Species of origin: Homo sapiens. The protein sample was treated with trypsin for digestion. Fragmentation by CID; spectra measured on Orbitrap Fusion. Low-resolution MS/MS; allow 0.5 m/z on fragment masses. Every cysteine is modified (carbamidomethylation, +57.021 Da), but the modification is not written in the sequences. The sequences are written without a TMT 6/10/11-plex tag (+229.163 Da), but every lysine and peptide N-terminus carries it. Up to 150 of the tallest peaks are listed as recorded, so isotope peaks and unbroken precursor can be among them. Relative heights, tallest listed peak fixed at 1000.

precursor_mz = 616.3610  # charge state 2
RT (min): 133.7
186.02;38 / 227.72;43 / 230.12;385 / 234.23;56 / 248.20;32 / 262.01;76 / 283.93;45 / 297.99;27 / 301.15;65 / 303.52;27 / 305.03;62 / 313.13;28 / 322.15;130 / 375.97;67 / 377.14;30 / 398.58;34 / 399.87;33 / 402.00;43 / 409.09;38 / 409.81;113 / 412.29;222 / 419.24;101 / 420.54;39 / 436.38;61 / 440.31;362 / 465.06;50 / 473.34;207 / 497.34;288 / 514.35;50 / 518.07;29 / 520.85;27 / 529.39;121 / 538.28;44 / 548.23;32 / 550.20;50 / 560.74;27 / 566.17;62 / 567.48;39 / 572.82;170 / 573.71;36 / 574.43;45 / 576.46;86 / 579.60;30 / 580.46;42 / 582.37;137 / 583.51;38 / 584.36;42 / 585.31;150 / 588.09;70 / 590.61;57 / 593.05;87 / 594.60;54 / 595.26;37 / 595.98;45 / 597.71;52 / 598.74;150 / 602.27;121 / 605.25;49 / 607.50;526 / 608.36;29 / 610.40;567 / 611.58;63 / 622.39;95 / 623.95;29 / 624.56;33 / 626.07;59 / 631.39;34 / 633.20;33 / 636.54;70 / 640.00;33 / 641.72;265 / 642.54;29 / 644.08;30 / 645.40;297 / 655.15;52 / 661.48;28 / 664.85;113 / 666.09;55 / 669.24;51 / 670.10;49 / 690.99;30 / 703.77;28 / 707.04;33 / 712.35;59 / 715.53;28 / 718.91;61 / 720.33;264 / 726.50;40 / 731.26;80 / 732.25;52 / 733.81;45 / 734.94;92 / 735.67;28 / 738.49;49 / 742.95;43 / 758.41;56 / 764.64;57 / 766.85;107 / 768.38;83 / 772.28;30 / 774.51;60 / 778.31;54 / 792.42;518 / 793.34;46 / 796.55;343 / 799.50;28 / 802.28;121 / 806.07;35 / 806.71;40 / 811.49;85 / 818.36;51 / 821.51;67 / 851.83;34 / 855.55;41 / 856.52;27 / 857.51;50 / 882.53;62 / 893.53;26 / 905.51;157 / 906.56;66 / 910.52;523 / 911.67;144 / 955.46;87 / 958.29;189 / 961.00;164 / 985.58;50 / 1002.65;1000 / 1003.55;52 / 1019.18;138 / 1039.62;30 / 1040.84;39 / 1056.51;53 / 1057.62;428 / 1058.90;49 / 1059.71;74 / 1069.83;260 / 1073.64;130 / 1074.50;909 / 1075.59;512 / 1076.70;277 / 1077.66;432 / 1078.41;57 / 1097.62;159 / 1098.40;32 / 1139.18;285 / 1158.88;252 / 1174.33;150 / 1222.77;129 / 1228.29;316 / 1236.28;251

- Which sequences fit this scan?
  - PIGLWNFR	very high

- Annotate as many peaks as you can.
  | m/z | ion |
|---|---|
| 322.15 | y2 |
| 622.39 | y4 |
| 792.42 | y6 |
| 905.51 | y7 |
| 440.31 | b2 |
| 497.34 | b3 |
| 610.40 | b4 |
| 796.55 | b5 |
| 910.52 | b6 |
| 1057.62 | b7 |
| 419.24 | y3-NH3 |
| 605.25 | y4-NH3 |
| 893.53 | b6-NH3 |
| 1039.62 | b7-H2O |
| 412.29 | a2 |
| 607.50 | p-H2O²⁺ |
| 611.58 | b4 iso1 |
| 793.34 | y6 iso1 |
| 906.56 | y7 iso1 |
| 911.67 | b6 iso1 |

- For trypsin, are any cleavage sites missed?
  The peptide contains none.

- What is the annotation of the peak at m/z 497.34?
  The signal at m/z 497.34 is annotated b3: the first 3 residues (PIG), charge 1+.